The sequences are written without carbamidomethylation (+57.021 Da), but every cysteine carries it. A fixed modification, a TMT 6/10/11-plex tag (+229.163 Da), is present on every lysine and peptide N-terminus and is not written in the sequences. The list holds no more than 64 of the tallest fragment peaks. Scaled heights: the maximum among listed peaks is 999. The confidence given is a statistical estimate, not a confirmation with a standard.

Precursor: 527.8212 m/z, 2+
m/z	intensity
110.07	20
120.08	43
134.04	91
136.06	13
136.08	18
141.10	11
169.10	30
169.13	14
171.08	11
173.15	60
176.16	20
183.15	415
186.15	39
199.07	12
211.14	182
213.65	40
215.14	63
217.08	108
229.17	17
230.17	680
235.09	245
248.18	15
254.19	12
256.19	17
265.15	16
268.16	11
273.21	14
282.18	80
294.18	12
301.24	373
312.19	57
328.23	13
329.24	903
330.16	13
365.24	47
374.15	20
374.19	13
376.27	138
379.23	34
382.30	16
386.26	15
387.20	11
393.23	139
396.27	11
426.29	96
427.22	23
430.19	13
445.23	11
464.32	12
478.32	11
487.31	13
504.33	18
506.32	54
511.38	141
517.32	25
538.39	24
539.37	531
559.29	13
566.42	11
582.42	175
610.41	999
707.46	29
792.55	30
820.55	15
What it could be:
* VPLAPITD (99%)
Modifications: only the fixed ones | Elemental formula: C46[13C]4H84N9[15N]O14 | Calculated monoisotopic mass: 1053.6273 Da | Error: +0.5 ppm | Share of listed intensity explained: 84% | Protein: Ribonucleoside-diphosphate reductase subunit M2 (RRM2, P31350) | Residues: 6-13 | Species: Homo sapiens | Precursor neutral mass: 1053.628 Da | Cleavage: one end was not made by the enzyme
Assigned peaks:
134.04	y1
235.09	y2
445.23	y4
329.24	b1
426.29	b2
539.37	b3
610.41	b4
707.46	b5
820.55	b6
217.08	y2-H2O
330.16	y3-H2O
427.22	y4-H2O
301.24	a1
511.38	a3
582.42	a4
792.55	a6
141.10	internal AP-CO
169.10	internal AP
183.15	internal PL-CO
211.14	internal PL
215.14	internal IT
282.18	internal PLA
294.18	internal PIT-H2O
312.19	internal PIT
379.23	internal PLAP
230.17	intact tag

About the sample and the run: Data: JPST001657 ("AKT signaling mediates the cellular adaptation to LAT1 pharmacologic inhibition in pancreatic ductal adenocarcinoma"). Sample source (organism): Homo sapiens. The protein sample was treated with trypsin for digestion. Instrument | Q Exactive.